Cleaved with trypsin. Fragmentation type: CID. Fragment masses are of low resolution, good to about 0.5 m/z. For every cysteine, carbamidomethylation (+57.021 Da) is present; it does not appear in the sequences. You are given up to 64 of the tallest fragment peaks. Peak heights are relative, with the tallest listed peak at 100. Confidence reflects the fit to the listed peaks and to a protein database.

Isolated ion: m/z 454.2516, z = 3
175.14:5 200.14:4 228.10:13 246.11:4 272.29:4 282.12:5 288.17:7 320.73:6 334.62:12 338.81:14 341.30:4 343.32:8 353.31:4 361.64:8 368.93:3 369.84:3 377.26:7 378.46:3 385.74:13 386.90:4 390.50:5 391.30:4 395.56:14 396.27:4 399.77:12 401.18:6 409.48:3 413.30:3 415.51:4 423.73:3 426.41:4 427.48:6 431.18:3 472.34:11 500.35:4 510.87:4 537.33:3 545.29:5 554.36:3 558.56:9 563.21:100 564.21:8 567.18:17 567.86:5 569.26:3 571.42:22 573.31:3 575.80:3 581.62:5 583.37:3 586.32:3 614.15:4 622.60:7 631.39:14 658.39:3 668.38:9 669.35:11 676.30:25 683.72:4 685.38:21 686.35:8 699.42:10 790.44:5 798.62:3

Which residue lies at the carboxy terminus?
Arginine [R].

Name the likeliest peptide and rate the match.
VKLMVNLDCIR
Certainty: confident, 99%
Other contenders: n/a

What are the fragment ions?
175.14 → y1
200.14 → a2
228.10 → b2
288.17 → y2
334.62 → b6-NH3 2+ or b6-H2O 2+
338.81 → y5 2+
341.30 → b3
395.56 → y6 2+
399.77 → b7 2+
431.18 → y3-NH3
472.34 → b4
510.87 → y8 2+
563.21 → y4
564.21 → y4 isotope
567.18 → y9 2+
571.42 → b5
631.39 → y10 2+
668.38 → b6-NH3
676.30 → y5
685.38 → b6
686.35 → b6 isotope
790.44 → y6

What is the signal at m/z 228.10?
m/z 228.10 is assigned as b2, that is, the first 2 residues (VK), charge 1+.

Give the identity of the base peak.
The peak at m/z 563.21 belongs to y4, i.e. the last 4 residues (DCIR), charge 1+.